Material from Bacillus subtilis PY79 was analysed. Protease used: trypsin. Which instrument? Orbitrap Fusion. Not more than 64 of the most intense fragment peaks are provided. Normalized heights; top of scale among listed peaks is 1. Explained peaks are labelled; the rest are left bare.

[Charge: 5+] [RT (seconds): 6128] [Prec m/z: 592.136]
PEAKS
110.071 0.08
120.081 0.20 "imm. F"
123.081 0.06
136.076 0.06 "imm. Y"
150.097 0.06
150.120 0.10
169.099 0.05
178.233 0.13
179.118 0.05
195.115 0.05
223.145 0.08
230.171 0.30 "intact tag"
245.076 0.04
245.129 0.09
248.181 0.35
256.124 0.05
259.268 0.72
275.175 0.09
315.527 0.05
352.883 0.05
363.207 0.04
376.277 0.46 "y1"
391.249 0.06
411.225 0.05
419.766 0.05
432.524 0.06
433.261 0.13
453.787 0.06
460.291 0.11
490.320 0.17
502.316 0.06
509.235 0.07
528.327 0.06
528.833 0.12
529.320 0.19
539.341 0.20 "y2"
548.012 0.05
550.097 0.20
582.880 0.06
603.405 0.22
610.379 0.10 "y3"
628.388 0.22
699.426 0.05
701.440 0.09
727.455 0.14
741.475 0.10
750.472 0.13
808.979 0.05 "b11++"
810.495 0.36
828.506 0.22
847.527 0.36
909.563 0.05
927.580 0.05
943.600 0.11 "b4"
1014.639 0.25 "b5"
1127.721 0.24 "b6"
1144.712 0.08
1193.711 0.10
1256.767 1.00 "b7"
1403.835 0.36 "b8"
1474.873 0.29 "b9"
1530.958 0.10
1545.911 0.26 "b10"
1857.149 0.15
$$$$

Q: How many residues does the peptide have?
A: A total of 21 residues.

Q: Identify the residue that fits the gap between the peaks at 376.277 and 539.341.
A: Subtraction gives 163.064, which matches the residue mass of tyrosine (Y) (163.063).

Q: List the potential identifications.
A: [+229.1629]-K[+229.1629]EINALEFAAALQAGVDM[+15.9949]AYK[+229.1629] (confidence 0.99)